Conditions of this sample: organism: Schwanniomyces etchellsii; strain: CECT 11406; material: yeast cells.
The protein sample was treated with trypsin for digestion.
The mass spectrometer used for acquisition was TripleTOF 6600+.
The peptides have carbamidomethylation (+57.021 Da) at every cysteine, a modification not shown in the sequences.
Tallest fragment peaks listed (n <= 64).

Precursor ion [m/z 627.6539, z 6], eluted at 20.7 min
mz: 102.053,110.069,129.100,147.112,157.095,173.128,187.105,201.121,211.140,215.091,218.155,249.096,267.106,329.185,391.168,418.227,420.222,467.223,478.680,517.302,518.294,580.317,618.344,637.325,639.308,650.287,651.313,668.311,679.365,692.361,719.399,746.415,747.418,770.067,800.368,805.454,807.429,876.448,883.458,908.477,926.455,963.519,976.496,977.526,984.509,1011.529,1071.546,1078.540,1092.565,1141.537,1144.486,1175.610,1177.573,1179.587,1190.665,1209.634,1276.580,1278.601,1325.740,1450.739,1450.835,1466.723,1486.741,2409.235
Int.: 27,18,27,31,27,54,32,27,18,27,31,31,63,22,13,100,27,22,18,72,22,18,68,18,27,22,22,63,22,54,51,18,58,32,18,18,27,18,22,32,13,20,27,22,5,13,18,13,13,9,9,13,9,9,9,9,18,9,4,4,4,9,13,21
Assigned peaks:
| m/z | ion |
|---|---|
| 147.11 | y1 +K |
| 418.23 | y4 +AEA |
| 517.30 | y5 +V |
| 618.34 | y6 +T |
| 719.40 | y7 +T |
| 1276.58 | y12 |
| 1486.74 | y14 +PI |
| 267.11 | b2 +EH |
| 129.10 | y1-H2O |
| 201.12 | y2-NH3 |
| 329.19 | y3-H2O |
| 249.10 | b2-H2O |
| 102.05 | a1 |
| 110.07 | imm H |
Peptide: EHPNTETARPFVLSHSFPVKPIPESDETTVAEAK - 60%
Neutral mass: 3759.880 Da